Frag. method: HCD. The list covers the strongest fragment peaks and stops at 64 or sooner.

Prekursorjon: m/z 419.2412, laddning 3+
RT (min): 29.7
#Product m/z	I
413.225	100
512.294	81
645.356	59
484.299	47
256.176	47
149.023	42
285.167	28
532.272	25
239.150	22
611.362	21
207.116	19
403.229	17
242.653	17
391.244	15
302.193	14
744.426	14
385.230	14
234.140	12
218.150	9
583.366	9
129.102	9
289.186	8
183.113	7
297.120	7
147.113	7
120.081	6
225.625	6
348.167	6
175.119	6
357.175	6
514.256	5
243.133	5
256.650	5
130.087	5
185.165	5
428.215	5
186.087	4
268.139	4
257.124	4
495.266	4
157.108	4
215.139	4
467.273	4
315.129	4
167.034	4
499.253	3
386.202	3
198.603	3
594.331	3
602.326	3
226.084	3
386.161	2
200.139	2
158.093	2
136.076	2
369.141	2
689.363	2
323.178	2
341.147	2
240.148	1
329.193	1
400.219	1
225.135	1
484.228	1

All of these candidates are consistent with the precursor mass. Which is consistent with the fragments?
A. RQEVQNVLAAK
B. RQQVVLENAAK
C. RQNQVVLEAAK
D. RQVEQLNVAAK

Answer: B
b and y ions matched: 4 for A, 14 for B, 4 for C and 4 for D.

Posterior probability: 0.99
Annotation: 129.102 is y_1-H2O, 130.087 is y_1-NH3, 147.113 is y_1, 158.093 is int NA-CO, 186.087 is int NA, 198.603 is b_3-NH3++, 200.139 is y_2-H2O, 207.116 is b_3++, 215.139 is int LE-CO, 218.150 is y_2, 243.133 is int LE, 256.650 is b_4++, 257.124 is int QQ, 268.139 is b_2-NH3, 285.167 is b_2, 289.186 is y_3, 297.120 is int ENA-H2O, 315.129 is int ENA, 323.178 is y_6++, 357.175 is int LEN, 385.230 is a_3, 386.202 is y_4-NH3, 403.229 is y_4, 413.225 is b_3, 428.215 is int LENA, 484.299 is a_4, 495.266 is b_4-NH3, 512.294 is b_4, 514.256 is y_5-H2O, 532.272 is y_5, 583.366 is a_5, 594.331 is b_5-NH3, 611.362 is b_5, 645.356 is y_6, 744.426 is y_7